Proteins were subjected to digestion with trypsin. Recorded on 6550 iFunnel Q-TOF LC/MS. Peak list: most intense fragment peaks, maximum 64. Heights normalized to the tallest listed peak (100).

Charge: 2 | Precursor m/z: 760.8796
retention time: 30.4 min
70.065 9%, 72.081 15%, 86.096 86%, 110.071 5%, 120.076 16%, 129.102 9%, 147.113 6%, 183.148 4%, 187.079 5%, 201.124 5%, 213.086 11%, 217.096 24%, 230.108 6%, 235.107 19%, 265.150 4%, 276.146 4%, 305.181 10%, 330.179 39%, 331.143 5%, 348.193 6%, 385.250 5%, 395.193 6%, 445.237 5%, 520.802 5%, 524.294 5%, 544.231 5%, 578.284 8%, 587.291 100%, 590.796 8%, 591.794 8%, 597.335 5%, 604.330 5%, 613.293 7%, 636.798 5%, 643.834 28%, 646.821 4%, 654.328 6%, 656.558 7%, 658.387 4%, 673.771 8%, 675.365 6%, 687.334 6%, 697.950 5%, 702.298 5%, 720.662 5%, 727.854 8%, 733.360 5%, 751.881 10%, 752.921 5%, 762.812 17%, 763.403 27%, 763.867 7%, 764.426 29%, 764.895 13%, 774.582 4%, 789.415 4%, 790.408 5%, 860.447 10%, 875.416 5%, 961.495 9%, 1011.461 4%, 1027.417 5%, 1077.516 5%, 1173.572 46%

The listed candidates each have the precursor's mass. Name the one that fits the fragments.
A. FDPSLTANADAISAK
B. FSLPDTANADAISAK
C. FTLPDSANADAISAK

Answer: B, FSLPDTANADAISAK. Matches (b and y ions) = 7 for A, 12 for B and 6 for C.

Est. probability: 99%
Matched peaks: imm P = 70.065, imm L/I = 86.096, y1-H2O = 129.102, y1 = 147.113, y2-NH3 = 201.124, internal PD = 213.086, b2-H2O = 217.096, b2 = 235.107, y3 = 305.181, b3-H2O = 330.179, b3 = 348.193, y12-H2O++ = 578.284, y12++ = 587.291, y6 = 604.330, y13++ = 643.834, y7 = 675.365, prec-H2O++ = 751.881, y8 = 789.415, y9 = 860.447, y10 = 961.495, y12 = 1173.572